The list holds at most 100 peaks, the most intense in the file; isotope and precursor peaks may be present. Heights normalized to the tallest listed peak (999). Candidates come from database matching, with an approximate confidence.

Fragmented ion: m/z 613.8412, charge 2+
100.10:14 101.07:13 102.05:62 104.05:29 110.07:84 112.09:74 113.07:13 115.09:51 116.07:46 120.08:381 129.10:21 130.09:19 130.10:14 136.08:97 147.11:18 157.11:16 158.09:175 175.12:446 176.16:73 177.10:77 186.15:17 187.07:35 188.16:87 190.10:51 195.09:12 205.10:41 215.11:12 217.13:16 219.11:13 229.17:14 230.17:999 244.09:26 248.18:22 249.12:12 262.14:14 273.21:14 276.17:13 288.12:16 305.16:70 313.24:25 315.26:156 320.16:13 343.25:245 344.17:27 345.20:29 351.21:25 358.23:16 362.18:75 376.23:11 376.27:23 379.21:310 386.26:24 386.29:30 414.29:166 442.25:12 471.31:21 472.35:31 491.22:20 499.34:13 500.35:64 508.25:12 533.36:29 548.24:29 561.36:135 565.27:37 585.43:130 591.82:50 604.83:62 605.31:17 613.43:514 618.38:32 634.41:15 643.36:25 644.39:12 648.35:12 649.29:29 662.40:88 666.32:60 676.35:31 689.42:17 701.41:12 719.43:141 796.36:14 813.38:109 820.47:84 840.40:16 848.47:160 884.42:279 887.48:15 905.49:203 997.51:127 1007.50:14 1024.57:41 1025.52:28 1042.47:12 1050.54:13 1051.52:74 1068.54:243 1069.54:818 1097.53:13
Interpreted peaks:
- y1, 175.12
- y3, 379.21
- y4, 508.25
- y5, 565.27
- y6, 666.32
- y7, 813.38
- y8, 884.42
- b1, 343.25
- b2, 414.29
- b3, 561.36
- b4, 662.40
- b5, 719.43
- b6, 848.47
- b7, 905.49
- y1-H2O, 157.11
- y1-NH3, 158.09
- y2-NH3, 305.16
- y3-NH3, 362.18
- y4-NH3, 491.22
- y5-NH3, 548.24
- y6-NH3, 649.29
- y7-NH3, 796.36
- b4-H2O, 644.39
- b5-H2O, 701.41
- b7-H2O, 887.48
- a1, 315.26
- a2, 386.29
- a3, 533.36
- a4, 634.41
- a6, 820.47
- precursor-H2O++, 604.83
- internal GF-CO, 177.10
- internal GE, 187.07
- internal GF, 205.10
- internal AF, 219.11
- internal GEG, 244.09
- internal FT, 249.12
- internal TGE, 288.12
- internal AFT, 320.16
- Imm-E, 102.05
- Imm-R-NH3, 112.09
- Imm-F, 120.08
- tag ion, 230.17
Proposed peptides:
1. [TMT6plex]-LAFTGEGFR (0.99)
Chemical formula: C54[13C]4H88N13[15N]O15 | Monoisotopic mass: 1225.6658 Da | Intensity explained: 60% | Bond coverage: 8 of 8 | Organism: Nematostella vectensis | Stretches of unproven order: none

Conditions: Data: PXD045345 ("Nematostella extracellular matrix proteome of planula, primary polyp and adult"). The origin of the sample is Nematostella vectensis. Proteolysis was carried out with trypsin. The instrument was Q Exactive.